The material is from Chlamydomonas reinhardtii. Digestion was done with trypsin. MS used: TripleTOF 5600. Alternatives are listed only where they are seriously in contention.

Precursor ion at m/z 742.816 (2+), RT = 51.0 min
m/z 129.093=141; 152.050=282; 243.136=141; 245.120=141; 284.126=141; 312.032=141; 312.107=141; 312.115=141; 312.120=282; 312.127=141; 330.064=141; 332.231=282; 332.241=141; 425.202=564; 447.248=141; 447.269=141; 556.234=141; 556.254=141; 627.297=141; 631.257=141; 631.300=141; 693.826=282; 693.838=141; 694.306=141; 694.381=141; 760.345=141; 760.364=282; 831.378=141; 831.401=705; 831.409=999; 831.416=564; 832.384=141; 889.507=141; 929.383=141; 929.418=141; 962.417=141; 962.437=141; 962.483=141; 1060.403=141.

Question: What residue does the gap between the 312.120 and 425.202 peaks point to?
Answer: Delta = 113.082; match: leucine or isoleucine (L/I) (residue mass 113.084).

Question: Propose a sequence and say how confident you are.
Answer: [-17.0265]-QAELMAES[+79.9663]DDGKK
Est. probability: 99%
Also possible: none found

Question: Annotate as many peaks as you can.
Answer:
m/z 332.231: y3
m/z 447.248: y4
m/z 1060.403: y9
m/z 312.120: b3
m/z 425.202: b4
m/z 556.234: b5
m/z 631.300: y6-98
m/z 760.345: y7-98
m/z 831.378: y8-98
m/z 962.417: y9-98
m/z 284.126: a3
m/z 693.826: p-98^2+

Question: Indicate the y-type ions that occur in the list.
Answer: y3, y4 and y9.

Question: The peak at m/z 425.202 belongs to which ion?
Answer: Ion b4 is the peak at m/z 425.202: the first 4 residues (QAEL), charge 1+.